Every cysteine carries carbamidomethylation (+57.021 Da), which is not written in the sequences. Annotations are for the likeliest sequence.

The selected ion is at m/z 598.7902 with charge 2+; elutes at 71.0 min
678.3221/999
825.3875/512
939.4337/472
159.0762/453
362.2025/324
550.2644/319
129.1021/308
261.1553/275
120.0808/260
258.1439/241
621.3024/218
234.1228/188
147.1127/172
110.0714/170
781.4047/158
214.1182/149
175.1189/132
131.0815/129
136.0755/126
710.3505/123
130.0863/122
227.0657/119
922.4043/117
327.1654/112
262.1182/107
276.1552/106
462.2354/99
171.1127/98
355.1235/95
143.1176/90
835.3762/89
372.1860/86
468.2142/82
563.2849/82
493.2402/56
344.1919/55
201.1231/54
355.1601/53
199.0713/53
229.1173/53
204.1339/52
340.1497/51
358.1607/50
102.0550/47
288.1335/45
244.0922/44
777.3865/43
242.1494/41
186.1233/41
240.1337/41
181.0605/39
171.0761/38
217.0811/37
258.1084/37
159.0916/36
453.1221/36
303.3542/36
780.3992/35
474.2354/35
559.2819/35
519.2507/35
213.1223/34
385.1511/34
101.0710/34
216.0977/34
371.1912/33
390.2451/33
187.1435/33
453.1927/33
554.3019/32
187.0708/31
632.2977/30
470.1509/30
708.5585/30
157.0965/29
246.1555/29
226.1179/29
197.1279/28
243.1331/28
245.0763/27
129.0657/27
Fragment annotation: 147.1127 y1 +K, 204.1339 y2 +G, 261.1553 y3 +G, 362.2025 y4 +T, 493.2402 y5 +M, 550.2644 y6 +G, 621.3024 y7 +A, 678.3221 y8 +G, 825.3875 y9 +F, 939.4337 y10 +N, 159.0762 b2 +TG, 258.1439 b3 +V, 372.1860 b4 +N, 519.2507 b5 +F, 835.3762 b9, 129.1021 y1-H2O, 130.0863 y1-NH3, 186.1233 y2-H2O, 344.1919 y4-H2O, 922.4043 y10-NH3, 240.1337 b3-H2O, 355.1601 b4-NH3, 131.0815 a2, 101.0710 internal GA-CO, 129.0657 internal GA, 157.0965 internal GV, 214.1182 internal VN, 216.0977 internal TGG, 234.1228 internal NF-CO, 262.1182 internal NF, 120.0808 immonium F
Ranked matches: {"TGVNFGAGMTGGK": 0.99}
Modifications: none | Chemical formula: C50H81N15O17S | Precursor mass error: +0.2 ppm | Matched intensity: 67% | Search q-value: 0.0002 | Measured neutral mass: 1195.566 Da | Order not shown by the fragments: T1-G2

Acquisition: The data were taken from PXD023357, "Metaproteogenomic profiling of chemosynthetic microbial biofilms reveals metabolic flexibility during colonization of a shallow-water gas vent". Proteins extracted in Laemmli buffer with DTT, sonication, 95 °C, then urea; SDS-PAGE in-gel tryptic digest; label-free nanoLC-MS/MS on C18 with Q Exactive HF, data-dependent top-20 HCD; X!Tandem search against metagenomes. Sample details: organism: microbial mat metagenome (Epsilon- and Gammaproteobacteria); material: filamentous microbial biofilm; setting: shallow-water marine gas vent, about 3 m depth; extract: total protein, Laemmli buffer and urea, in-gel trypsin digest; method: label-free nanoLC-MS/MS, C18, Q Exactive HF, data-dependent acquisition. Proteins were digested with trypsin.